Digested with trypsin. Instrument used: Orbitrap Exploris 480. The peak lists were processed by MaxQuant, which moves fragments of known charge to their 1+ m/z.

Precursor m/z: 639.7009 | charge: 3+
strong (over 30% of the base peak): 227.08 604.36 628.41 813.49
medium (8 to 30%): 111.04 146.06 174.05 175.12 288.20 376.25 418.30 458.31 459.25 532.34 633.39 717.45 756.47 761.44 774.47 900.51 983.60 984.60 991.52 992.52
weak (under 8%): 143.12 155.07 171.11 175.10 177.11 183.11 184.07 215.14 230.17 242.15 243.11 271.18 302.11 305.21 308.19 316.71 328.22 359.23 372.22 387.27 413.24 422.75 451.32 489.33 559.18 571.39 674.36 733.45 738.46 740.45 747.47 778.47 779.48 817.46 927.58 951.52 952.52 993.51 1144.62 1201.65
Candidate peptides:
#1 [TMTpro]-ALDLGC[Carbamidomethyl]GLGQGLAVLR (very strong, 99%)
PTMs: a TMTpro tag on the N-terminus and carbamidomethylation on C6
Calculated monoisotopic mass: 1916.0838 Da
Precursor error: -1.5 ppm
Intensity explained: 55%
Backbone bonds with an ion: 15 of 15
Precursor neutral mass: 1916.081 Da
Peak assignments: [(175.12, "y_1"), (288.20, "y_2"), (387.27, "y_3"), (458.31, "y_4"), (571.39, "y_5"), (628.41, "y_6"), (756.47, "y_7"), (813.49, "y_8"), (983.60, "y_10"), (376.25, "b_1"), (489.33, "b_2"), (604.36, "b_3"), (717.45, "b_4"), (774.47, "b_5"), (991.52, "b_7"), (271.18, "y_2-NH3"), (143.12, "internal-LG-CO"), (171.11, "internal-LG"), (242.15, "internal-GLA"), (243.11, "internal-GQG"), (305.21, "whole tag")]